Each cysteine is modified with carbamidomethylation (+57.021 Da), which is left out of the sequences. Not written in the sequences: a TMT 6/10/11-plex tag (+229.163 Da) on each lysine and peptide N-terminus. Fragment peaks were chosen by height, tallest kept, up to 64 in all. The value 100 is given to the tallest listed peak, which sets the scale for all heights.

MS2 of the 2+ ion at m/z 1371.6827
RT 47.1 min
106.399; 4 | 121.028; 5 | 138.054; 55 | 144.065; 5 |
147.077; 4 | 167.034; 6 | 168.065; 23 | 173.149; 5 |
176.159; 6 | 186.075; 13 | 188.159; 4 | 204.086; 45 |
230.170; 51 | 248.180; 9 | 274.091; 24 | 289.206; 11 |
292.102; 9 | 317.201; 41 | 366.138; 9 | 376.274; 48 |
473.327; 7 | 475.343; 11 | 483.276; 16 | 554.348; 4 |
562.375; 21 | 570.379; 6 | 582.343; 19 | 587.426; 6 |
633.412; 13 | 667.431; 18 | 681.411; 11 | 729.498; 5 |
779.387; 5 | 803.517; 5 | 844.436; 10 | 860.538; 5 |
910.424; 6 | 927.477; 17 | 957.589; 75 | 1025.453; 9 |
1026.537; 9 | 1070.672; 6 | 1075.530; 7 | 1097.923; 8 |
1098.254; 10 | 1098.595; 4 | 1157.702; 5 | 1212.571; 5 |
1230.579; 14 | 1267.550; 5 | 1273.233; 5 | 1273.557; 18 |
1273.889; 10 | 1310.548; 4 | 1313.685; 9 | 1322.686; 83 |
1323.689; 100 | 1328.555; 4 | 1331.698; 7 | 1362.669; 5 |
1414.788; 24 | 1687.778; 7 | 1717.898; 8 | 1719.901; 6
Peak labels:
376.274  y1
475.343  y2
562.375  y3
633.412  y4
803.517  y6
860.538  y7
957.589  y8
1070.672  y9
1157.702  y10
1414.788  y12
1717.898  y15
317.201  b1
779.387  b5
910.424  b6
1025.453  b7
1328.555  b10
483.276  b3-H3PO4
582.343  b4-H3PO4
681.411  b5-H3PO4
927.477  b7-H3PO4
1230.579  b10-H3PO4
1310.548  b10-H2O
1687.778  b14-H3PO4
289.206  a1
1322.686  precursor-H3PO4^2
1362.669  precursor-H2O^2
366.138  int(S(ph)VV)
230.170  intact tag
First choice: SPS(ph)VVMDSSEPCSLPGGLASVK, probable; S(ph)PSVVMDSSEPCSLPGGLASVK, outside chance
These differ only in where the modification sits.
Formula: C108[13C]8H195N26[15N]2O41PS2 | Monoisotopic mass: 2741.3423 Da | Precursor mass error: +3.1 ppm | Cleavages seen: 14 of 21 | Protein: Xin actin-binding repeat-containing 2a (xirp2a, F8W4U4) | Protein's organism: Danio rerio | Neutral mass: 2741.351 Da | Residues whose order the peaks leave open: P2-V5, S8-E10, P11-C12, G17-L18

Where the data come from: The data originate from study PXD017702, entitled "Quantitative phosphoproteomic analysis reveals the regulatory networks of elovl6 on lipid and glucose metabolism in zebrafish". Sample origin: Danio rerio. Sample conditions: material: liver; extract: IMAC phosphopeptide enrichment; tmt mix: wild type and elovl6 knockout livers. Peptides were generated by digestion with trypsin. Fragment spectra were generated by HCD and measured on Q Exactive Plus.